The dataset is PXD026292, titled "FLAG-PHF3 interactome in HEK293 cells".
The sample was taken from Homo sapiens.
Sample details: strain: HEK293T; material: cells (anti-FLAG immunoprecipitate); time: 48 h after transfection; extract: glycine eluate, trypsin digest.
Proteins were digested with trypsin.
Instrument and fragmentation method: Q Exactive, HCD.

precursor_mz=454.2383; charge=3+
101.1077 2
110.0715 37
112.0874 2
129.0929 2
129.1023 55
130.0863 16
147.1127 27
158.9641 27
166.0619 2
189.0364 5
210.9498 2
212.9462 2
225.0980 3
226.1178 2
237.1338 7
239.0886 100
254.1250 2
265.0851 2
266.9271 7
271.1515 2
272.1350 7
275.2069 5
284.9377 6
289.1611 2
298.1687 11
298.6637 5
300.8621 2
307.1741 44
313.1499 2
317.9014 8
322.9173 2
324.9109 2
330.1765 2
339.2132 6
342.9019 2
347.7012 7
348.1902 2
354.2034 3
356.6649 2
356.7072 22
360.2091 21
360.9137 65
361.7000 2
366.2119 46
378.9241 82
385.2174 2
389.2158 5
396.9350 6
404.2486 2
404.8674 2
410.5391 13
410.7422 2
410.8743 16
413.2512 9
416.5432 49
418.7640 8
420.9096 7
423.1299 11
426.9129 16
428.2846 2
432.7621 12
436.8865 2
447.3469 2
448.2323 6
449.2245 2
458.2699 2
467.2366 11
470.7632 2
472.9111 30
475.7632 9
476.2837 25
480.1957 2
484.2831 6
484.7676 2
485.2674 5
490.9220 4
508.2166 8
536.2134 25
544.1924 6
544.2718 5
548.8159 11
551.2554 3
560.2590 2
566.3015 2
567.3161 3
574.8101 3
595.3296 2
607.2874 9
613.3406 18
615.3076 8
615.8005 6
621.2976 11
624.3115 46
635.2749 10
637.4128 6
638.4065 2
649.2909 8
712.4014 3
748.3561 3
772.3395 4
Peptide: LC[Trioxidation]RDLVHSNKK
How sure: 0.90
Calculated mass: 1359.6929 Da | Source protein: Thyroid hormone receptor-associated protein 3 (THRAP3, Q9Y2W1) | Taxon: Homo sapiens | Order not fixed by the main ion series: S8-N9
What each peak is: {"147.1127": "y1", "275.2069": "y2", "476.2837": "y4", "613.3406": "y5", "307.1741": "y5^2", "712.4014": "y6", "356.7072": "y6^2", "413.2512": "y7^2", "470.7632": "y8^2", "548.8159": "y9^2", "366.2119": "y9^3", "624.3115": "y10^2", "416.5432": "y10^3", "265.0851": "b2", "536.2134": "b4", "649.2909": "b5", "748.3561": "b6", "129.1023": "y1-18", "130.0863": "y1-17", "458.2699": "y4-18", "595.3296": "y5-18", "298.1687": "y5-18^2", "298.6637": "y5-17^2", "347.7012": "y6-18^2", "348.1902": "y6-17^2", "404.2486": "y7-18^2", "615.3076": "y10-18^2", "615.8005": "y10-17^2", "508.2166": "a4", "621.2976": "a5", "448.2323": "prec-18^3", "330.1765": "int SNK", "385.2174": "int RDL", "423.1299": "int C[Trioxidation]RD", "467.2366": "int HSNK", "101.1077": "immonium K", "110.0715": "immonium H", "112.0874": "immonium R-17"}